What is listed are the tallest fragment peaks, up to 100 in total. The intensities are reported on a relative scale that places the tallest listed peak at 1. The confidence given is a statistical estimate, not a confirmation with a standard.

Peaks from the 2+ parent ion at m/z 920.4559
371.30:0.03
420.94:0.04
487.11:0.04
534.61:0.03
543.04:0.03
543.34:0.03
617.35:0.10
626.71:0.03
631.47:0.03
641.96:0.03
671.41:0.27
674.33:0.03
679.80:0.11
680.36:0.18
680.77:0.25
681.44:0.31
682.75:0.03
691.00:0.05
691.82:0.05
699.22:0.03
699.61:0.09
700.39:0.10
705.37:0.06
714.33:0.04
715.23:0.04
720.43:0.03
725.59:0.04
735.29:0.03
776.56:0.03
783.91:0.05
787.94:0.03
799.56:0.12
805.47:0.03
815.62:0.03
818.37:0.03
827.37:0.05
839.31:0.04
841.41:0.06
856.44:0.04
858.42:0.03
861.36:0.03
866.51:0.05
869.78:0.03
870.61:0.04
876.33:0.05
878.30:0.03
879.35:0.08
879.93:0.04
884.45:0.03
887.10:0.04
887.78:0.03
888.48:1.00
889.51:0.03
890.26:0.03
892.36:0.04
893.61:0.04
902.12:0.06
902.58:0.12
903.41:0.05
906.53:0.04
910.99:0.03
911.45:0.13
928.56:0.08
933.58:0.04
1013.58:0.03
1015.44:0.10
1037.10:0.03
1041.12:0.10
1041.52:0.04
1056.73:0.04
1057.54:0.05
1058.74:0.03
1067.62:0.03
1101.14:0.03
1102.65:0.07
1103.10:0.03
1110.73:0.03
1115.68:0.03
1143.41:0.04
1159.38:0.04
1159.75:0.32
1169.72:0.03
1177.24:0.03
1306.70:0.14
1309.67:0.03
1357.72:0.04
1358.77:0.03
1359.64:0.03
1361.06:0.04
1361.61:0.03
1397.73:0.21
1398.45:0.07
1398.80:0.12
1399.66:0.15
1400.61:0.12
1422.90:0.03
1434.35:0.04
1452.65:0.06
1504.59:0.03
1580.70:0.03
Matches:
* ASDM[+15.9949]LFGSSEKPSVQLK (prob. 99%)
Molecular formula: C79H130N20O28S
Intensity explained: 24%
Bonds covered: 9 of 16
Protein match: Uncharacterized protein (AB1Y20_018840, A0AB34JQK4)
Measured neutral mass: 1838.897 Da
Residues the ladder does not order: A1-L5, P12-V14, L16-K17
Explained peaks: 371.30: y_3-NH3, 671.41: y_6, 681.44: b_6, 799.56: y_7, 911.45: p-H2O(2+), 928.56: y_8, 1015.44: y_9, 1041.52: b_10, 1102.65: y_10, 1159.75: y_11, 1306.70: y_12, 1452.65: b_14, 1580.70: b_15

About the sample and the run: Taxonomy: Prymnesium parvum. Conditions of this sample: strain: 12B1; material: lyophilized cell pellet; extract: tryptic peptides (urea/SDS lysate). Digestion: trypsin. Fragmentation was carried out by CID, with Orbitrap Fusion as the instrument. Fragments were measured at unit resolution, so match them within 0.5 m/z.